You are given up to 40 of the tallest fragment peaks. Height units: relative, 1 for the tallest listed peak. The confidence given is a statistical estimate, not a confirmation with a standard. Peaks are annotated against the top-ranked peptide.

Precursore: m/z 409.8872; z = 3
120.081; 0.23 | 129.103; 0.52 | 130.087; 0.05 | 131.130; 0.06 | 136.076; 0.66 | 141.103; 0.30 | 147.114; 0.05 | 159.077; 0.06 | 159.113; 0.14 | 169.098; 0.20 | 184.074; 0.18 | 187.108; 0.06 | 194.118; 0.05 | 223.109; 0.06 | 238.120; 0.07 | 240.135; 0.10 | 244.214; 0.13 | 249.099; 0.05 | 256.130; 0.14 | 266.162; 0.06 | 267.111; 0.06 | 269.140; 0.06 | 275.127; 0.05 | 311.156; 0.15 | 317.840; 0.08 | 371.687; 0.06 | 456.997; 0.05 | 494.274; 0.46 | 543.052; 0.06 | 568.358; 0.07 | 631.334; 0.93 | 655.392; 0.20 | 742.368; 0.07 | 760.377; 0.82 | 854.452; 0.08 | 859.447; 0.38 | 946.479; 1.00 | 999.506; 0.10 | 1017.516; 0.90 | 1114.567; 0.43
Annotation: 494.27 y4, 631.33 y5 +H, 760.38 y6 +E, 859.45 y7 +V, 946.48 y8 +S, 1017.52 y9 +A, 1114.57 y10 +P, 742.37 y6-H2O, 371.69 y6-H2O²⁺, 999.51 y9-H2O, 141.10 internal PA-CO, 159.08 internal AS, 159.11 internal SV-CO, 169.10 internal PA, 187.11 internal SV, 238.12 internal PAS-H2O, 249.10 internal EH-H2O, 256.13 internal PAS, 267.11 internal EH, 136.08 imm Y
Candidate: IPASVEHGRVY, high, 99%
Backbone bonds with an ion: 7 of 10
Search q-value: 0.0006
Precursor neutral mass: 1226.640 Da
Residues the ladder does not order: G8-Y11

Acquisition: Source organism: Homo sapiens. Recorded for this sample: material: lung tumor tissue; clinical group: non-small cell lung carcinoma; extract: MHC class I immunoprecipitation (W6/32), eluted peptides. Measurement was carried out with no protease digestion. The mass spectrometer used for acquisition was orbitrap.